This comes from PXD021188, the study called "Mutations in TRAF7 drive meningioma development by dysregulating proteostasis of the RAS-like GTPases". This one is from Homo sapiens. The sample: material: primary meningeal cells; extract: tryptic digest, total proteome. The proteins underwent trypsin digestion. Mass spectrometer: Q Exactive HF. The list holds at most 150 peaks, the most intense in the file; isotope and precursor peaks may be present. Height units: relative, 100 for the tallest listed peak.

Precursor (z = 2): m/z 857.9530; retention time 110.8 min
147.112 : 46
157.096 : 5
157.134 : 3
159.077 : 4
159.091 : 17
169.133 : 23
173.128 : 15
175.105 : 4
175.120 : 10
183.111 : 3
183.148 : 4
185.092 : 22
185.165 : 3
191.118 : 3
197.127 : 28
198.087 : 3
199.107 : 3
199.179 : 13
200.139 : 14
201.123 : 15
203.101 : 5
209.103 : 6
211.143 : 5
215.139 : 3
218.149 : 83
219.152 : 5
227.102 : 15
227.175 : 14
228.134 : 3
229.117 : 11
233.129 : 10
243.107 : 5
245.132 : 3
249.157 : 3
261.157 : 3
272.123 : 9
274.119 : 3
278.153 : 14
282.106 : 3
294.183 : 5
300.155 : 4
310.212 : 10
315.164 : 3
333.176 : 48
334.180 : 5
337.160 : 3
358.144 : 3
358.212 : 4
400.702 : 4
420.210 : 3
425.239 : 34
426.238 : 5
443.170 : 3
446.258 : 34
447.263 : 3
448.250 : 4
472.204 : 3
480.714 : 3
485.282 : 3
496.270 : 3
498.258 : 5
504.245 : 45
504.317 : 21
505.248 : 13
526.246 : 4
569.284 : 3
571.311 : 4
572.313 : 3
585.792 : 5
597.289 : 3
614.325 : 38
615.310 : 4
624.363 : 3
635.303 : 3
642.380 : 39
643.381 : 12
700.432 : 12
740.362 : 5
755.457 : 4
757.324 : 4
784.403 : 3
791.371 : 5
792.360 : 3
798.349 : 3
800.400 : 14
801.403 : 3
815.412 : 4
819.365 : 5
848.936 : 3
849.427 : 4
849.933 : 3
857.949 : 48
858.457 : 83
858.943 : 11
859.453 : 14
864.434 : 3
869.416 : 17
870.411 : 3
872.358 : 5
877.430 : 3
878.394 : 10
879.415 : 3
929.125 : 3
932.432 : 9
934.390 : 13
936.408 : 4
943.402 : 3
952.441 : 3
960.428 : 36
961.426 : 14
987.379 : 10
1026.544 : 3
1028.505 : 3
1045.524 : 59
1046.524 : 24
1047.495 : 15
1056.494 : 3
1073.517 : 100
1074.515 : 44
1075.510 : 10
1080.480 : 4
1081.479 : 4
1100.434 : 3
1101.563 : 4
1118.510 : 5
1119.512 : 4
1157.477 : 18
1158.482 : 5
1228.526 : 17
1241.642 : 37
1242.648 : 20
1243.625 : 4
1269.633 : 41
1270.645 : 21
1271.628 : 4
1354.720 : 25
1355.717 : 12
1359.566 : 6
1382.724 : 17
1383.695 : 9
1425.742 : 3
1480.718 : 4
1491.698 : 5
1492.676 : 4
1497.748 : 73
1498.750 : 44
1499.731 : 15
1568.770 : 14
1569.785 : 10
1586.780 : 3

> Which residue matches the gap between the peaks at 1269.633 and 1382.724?
Peak-to-peak difference 113.091; matches leucine or isoleucine (L/I), residue mass 113.084.

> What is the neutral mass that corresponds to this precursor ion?
Computed: 1713.891 Da. Method: (m/z − 1.00728) × 2.

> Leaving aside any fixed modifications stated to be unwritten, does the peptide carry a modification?
Yes, the peptide is modified: carbamidomethylation on C7.

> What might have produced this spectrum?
{"RNTLEWC[Carbamidomethyl]LPVIDAK": "secure, 99%"}

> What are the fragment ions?
y1 at 147.112 | W immonium at 159.091 | internal PV-CO at 169.133 | internal LP-CO at 183.148 | internal PV at 197.127 | y2-H2O at 200.139 | y2-NH3 at 201.123 | internal LP at 211.143 | internal TL at 215.139 | y2 at 218.149 | y2 13C at 219.152 | internal ID at 229.117 | internal C[Carbamidomethyl]L at 274.119 | internal IDA at 300.155 | internal LPV at 310.212 | y3-H2O at 315.164 | y3 at 333.176 | y3 13C at 334.180 | internal PVID at 425.239 | internal PVID 13C at 426.238 | y4 at 446.258 | y4 13C at 447.263 | b7-NH3++ at 472.204 | b7++ at 480.714 | b4 at 485.282 | b9++ at 585.792 | b5-NH3 at 597.289 | b5 at 614.325 | y6-H2O at 624.363 | y6 at 642.380 | y6 13C at 643.381 | b12-H2O++ at 740.362 | y7 at 755.457 | b6 at 800.400 | b6 13C at 801.403 | parent-H2O++ at 848.936 | parent-NH3++ at 849.427 | parent-NH3++ 13C at 849.933 | parent++ at 857.949 | parent++ 13C at 858.457 | a7 at 932.432 | b7-NH3 at 943.402 | b7 at 960.428 | b7 13C at 961.426 | a8 at 1045.524 | a8 13C at 1046.524 | b8-NH3 at 1056.494 | b8 at 1073.517 | b8 13C at 1074.515 | b8 13C2 at 1075.510 | y9 at 1101.563 | a10 at 1241.642 | a10 13C at 1242.648 | b10 at 1269.633 | b10 13C at 1270.645 | a11 at 1354.720 | a11 13C at 1355.717 | b11 at 1382.724 | b12-NH3 at 1480.718 | b12 at 1497.748 | b12 13C at 1498.750 | b13 at 1568.770 | b13 13C at 1569.785

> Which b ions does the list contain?
b4, b5, b6, b7, b8, b9, b10, b11, b12 and b13.